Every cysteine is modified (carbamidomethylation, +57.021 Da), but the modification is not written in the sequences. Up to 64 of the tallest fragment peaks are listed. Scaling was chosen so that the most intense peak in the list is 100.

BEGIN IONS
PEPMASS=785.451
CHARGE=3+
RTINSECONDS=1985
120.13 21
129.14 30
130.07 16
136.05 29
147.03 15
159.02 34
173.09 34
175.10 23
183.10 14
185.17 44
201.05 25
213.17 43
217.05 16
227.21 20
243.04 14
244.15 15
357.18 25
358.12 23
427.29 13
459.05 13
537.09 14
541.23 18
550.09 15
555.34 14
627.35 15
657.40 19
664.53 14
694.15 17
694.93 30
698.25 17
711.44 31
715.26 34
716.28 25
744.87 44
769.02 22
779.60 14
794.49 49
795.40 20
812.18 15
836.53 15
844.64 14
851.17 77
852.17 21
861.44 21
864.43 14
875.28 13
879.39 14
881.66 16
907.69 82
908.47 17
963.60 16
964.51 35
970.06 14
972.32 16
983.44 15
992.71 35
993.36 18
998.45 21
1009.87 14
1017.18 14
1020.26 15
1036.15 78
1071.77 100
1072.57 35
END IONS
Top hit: VLASGLLLVTGPFALNSCPLRR
Conf.: high
Modified residues: only the fixed ones; Cleavages seen: 8 of 21; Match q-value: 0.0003; From protein: Large ribosomal subunit protein eL6 (RpL6, Q9V9W3); Location: 137-158; Precursor neutral mass: 2353.331 Da; Stretches of unproven order: V1-L2, T10-R21
Assignments:
120.13,Imm-F
175.10,y1
185.17,a2
213.17,b2
427.29,y3-NH3
541.23,y4 or b6
744.87,y13^2
779.60,prec-H2O^3
794.49,y14^2
851.17,y15^2
907.69,y16^2 or b18^2
964.51,y17^2
992.71,y18^2
998.45,y8-NH3
1036.15,y19^2
1071.77,y20^2

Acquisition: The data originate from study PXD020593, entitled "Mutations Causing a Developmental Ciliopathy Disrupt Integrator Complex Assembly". Species listed for the study: Drosophila melanogaster and Homo sapiens. Proteins were digested with trypsin. Run on Orbitrap Fusion. The fragment scans are low resolution (about ±0.5 m/z).